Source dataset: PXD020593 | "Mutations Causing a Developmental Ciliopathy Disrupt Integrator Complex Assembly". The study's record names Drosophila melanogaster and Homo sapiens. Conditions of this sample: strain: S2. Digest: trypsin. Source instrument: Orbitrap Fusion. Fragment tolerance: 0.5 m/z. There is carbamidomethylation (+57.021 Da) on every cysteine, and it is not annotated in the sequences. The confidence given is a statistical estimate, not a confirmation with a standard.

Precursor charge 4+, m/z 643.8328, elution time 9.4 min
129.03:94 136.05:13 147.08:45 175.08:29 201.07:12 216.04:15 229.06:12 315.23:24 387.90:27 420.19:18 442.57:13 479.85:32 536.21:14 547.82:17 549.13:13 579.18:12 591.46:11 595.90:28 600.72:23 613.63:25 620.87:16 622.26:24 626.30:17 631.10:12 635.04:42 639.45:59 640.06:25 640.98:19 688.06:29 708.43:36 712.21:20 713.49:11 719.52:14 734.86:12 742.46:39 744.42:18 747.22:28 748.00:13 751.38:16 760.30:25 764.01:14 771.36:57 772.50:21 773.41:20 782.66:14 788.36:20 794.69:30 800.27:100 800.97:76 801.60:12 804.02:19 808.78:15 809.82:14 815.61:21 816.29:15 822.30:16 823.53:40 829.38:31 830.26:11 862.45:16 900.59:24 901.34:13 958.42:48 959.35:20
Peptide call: KSADKENGVVEEEAKPSTETKPAK 0.99
Modified residues: none; Precursor error: -0.3 ppm; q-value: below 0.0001; Order not fixed by the main ion series: A3-N7, G8-V9, V10-K15, P16-K21, P22-A23
Ion assignments:
129.03 94 y1-H2O
136.05 13 ?
147.08 45 y1
175.08 29 ?
201.07 12 y2-NH3
216.04 15 b2
229.06 12 ?
315.23 24 y3
387.90 27 ?
420.19 18 ?
442.57 13 ?
479.85 32 y9++
536.21 14 ?
547.82 17 ?
549.13 13 ?
579.18 12 ?
591.46 11 ?
595.90 28 ?
600.72 23 ?
613.63 25 ?
620.87 16 ?
622.26 24 ?
626.30 17 ?
631.10 12 ?
635.04 42 b12-H2O++ or y12-H2O++
639.45 59 precursor-H2O++++
640.06 25 ?
640.98 19 ?
688.06 29 ?
708.43 36 y13++ or b13++
712.21 20 ?
713.49 11 ?
719.52 14 ?
734.86 12 ?
742.46 39 ?
744.42 18 ?
747.22 28 ?
748.00 13 ?
751.38 16 ?
760.30 25 ?
764.01 14 ?
771.36 57 ?
772.50 21 ?
773.41 20 ?
782.66 14 ?
788.36 20 ?
794.69 30 ?
800.27 100 ?
800.97 76 ?
801.60 12 ?
804.02 19 ?
808.78 15 ?
809.82 14 ?
815.61 21 y23+++
816.29 15 ?
822.30 16 y15++
823.53 40 ?
829.38 31 ?
830.26 11 ?
862.45 16 ?
900.59 24 y17++
901.34 13 ?
958.42 48 y9
959.35 20 y9 M+1